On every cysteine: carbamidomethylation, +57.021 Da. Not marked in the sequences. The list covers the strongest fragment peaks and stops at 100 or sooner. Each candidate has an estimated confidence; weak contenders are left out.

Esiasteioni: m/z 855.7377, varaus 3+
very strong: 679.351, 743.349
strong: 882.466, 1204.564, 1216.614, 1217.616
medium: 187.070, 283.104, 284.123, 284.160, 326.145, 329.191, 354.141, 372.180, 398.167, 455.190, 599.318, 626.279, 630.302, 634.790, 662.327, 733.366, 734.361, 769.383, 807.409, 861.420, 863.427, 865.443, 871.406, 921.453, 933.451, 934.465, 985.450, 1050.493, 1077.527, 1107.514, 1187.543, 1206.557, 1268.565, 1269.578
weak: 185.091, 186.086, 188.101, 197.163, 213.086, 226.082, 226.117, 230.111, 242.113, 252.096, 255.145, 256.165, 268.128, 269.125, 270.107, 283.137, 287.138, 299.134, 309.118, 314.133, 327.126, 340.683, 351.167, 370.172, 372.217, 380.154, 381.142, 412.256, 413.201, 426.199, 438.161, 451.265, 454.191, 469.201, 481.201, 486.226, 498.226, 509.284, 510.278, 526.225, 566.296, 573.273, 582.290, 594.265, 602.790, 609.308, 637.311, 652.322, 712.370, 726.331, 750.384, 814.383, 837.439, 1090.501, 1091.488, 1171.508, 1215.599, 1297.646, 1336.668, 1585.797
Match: GETGAP(ox)GLKGENGLPGENGAP(ox)GPM(ox)GPR
Confidence: 20%
Close rivals: GETGAP(ox)GLKGENGLPGENGAP(ox)GP(ox)MGPR (15%)
Positional isomers that this scan does not fully resolve.
Interpreted peaks for the first candidate: 329.191 y3, 573.273 y5, 630.302 y6, 743.349 y7, 372.180 y7++, 814.383 y8, 871.406 y9, 985.450 y10, 1171.508 y12, 1268.565 y13, 634.790 y13++, 187.070 b2, 1297.646 b14, 255.145 y2-NH3, 509.284 y5-CH4SO, 679.351 y7-CH4SO, 726.331 y7-NH3, 750.384 y8-CH4SO, 807.409 y9-CH4SO, 921.453 y10-CH4SO, 1050.493 y11-CH4SO, 1107.514 y12-CH4SO, 1204.564 y13-CH4SO, 602.790 y13-CH4SO++, 626.279 y13-NH3++, 270.107 b3-H2O, 327.126 b4-H2O, 398.167 b5-H2O, 1187.543 b26-NH3++, 230.111 int. TGA, 242.113 int. GAP(ox), 268.128 int. P(ox)GP, 284.123 int. PGE, 284.160 int. P(ox)GL, 299.134 int. GAP(ox)G, 412.256 int. P(ox)GLK, 455.190 int. PGENG, 526.225 int. PGENGA, 1269.578 y13 isotope

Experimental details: Sample from Homo sapiens. Cryo-milled skin was extracted step-wise into a cellular fraction (NaCl/CHAPS), a soluble ECM fraction (chaotrope) and an insoluble ECM fraction (CNBr digest). Each fraction was digested by FASP with trypsin and analysed by nanoLC C18 120-min gradient on an LTQ Orbitrap Velos with top-20 CID. Sample conditions: material: skin, forearm (sun-exposed); extract: insoluble ECM fraction (CNBr digest). For digestion, trypsin was used. Instrument and fragmentation method: LTQ Orbitrap Velos, HCD.